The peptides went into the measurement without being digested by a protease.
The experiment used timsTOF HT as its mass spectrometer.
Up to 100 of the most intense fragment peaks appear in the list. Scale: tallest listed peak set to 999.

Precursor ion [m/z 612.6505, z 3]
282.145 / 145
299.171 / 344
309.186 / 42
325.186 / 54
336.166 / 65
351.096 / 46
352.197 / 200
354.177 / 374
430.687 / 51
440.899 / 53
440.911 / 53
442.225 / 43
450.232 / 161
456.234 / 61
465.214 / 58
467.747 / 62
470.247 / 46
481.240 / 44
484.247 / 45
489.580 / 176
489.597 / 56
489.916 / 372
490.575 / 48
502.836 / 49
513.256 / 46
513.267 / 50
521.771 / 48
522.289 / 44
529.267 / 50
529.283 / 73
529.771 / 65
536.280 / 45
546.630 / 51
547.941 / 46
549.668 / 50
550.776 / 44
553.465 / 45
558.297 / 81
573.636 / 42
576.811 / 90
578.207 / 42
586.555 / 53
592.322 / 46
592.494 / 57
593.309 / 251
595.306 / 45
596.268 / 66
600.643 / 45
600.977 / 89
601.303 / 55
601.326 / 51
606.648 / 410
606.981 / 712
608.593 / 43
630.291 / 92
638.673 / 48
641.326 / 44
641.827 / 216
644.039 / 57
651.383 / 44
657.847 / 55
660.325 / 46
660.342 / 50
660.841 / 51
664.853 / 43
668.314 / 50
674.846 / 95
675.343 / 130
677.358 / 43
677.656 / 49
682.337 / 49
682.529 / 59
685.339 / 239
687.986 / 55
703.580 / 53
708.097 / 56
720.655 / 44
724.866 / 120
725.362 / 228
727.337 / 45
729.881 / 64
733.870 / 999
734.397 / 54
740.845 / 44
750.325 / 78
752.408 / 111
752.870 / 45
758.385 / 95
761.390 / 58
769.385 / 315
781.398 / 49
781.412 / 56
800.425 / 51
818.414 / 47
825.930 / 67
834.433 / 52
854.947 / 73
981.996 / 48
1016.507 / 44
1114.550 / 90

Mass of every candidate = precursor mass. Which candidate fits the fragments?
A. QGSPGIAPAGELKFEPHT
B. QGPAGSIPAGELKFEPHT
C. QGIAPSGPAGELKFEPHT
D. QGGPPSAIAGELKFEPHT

(C)
A count of matched b and y ions gives 6 for A, 6 for B, 11 for C and 6 for D.

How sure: 0.99
Marked peaks: 354.177 y3; 630.291 y5; 758.385 y6; 529.267 y9^2+; 641.827 y12^2+; 685.339 y13^2+; 733.870 y14^2+; 769.385 y15^2+; 513.256 y15^3+; 825.930 y16^2+; 299.171 b3; 677.358 b14^2+; 336.166 y3-H2O; 465.214 y4-H2O; 724.866 y14-H2O^2+; 725.362 y14-NH3^2+; 282.145 b3-NH3; 352.197 b4-H2O; 450.232 b5-NH3; 536.280 b6-H2O; 593.309 b7-H2O; 761.390 b9-H2O; 818.414 b10-H2O; 595.306 b13-NH3^2+; 781.398 b16-H2O^2+; 606.648 p-H2O^3+; 606.981 p-NH3^3+; 529.771 y9^2+ 13C